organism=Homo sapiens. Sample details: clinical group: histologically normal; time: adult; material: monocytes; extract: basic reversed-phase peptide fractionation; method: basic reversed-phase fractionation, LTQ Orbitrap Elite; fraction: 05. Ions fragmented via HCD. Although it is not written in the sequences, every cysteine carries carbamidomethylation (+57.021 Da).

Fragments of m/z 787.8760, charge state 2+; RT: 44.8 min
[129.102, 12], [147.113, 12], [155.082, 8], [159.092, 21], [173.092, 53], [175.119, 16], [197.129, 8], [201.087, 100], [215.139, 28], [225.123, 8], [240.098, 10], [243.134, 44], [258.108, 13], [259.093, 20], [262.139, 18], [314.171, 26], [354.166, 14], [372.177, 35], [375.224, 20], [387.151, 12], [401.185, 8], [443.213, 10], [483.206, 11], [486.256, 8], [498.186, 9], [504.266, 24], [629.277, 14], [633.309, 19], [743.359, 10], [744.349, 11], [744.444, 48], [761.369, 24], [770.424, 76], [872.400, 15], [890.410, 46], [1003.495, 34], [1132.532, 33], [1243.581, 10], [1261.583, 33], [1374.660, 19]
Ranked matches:
1. AELEELEQEELN(+0.98)K [0.99]
Chemical formula: C66H107N15O29 | Calculated monoisotopic mass: 1573.7359 Da | Mass error: +1.0 ppm | Explained intensity: 74% | Backbone bonds with an ion: 11 of 12 | Protein match: Charged multivesicular body protein 4c (CHMP4C, Q96CF2) | Residues: 166-178 | Observed mass: 1573.737 Da | Order not fixed by the main ion series: A1-E2
Matched peaks: 129.102 is y1-H2O; 147.113 is y1; 173.092 is a2; 201.087 is b2; 215.139 is int(EL-CO); 225.123 is int(EL-H2O); 240.098 is int(EQ-H2O); 243.134 is int(EL); 258.108 is int(EQ); 259.093 is int(EE); 262.139 is y2; 314.171 is b3; 354.166 is int(ELE-H2O); 372.177 is int(ELE); 375.224 is y3; 387.151 is int(EQE); 443.213 is b4; 486.256 is y4-H2O; 504.266 is y4; 633.309 is y5; 743.359 is y6-H2O; 761.369 is y6; 872.400 is y7-H2O; 890.410 is y7; 1003.495 is y8; 1132.532 is y9; 1261.583 is y10; 1374.660 is y11